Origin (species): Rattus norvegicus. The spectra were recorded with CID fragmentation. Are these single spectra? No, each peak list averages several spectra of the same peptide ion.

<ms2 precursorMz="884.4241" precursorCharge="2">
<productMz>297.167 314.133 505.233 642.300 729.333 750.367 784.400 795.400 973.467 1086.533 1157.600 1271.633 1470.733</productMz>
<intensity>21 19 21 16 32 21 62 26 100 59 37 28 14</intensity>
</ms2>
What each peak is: 505.233 y5, 642.300 y6, 729.333 y7, 784.400 y15^2, 795.400 b8, 973.467 y9, 1086.533 y10, 1157.600 y11, 1271.633 y12, 1470.733 y14
Putative peptide: AEPAQNALPFSHSAGDR (confidence 99%)
Monoisotopic mass: 1766.8336 Da
Intensity explained: 87%
Bonds covered: 9 of 16
Source protein: Homer protein homolog 1 (Homer1, Q9Z214)
Residues whose order the peaks leave open: A1-E2, A4-Q5, P9-F10, S13-R17